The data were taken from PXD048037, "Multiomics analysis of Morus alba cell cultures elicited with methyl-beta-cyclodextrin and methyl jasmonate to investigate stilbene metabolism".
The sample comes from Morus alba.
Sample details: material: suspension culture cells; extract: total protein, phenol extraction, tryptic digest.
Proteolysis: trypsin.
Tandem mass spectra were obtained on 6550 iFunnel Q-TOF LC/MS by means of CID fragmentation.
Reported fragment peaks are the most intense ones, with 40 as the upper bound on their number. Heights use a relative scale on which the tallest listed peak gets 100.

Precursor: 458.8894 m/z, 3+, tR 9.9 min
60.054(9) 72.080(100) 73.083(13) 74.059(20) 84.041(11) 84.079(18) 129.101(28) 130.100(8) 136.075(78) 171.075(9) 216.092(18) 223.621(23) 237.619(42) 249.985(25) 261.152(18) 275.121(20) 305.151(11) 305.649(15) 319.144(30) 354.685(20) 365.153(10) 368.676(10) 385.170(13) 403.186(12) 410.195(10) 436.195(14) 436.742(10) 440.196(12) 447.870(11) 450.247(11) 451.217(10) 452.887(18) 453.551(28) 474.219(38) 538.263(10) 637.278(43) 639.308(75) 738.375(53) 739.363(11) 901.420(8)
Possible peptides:
#1 HHQAYVTNYNK 99%
Modified residues: none | Theoretical neutral mass: 1373.6476 Da | Error: -0.9 ppm | Intensity explained: 68% | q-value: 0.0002 | Protein match: Superoxide dismutase (L484_011225, W9RUJ9) | Location: 58-68 | Order not fixed by the main ion series: N8-Y9
Explained peaks:
ion	m/z
immonium V	72.080
immonium V M+1	73.083
y1(2+)	74.059
immonium K-17	84.079
y1-18	129.101
immonium Y	136.075
y2	261.152
b2	275.121
b5(2+)	319.144
b6(2+)	368.676
b3-18	385.170
b3	403.186
b7-18(2+)	410.195
y7(2+)	451.217
precursor-18(3+)	452.887
b4	474.219
y4	538.263
b5	637.278
y5	639.308
y6	738.375
y7	901.420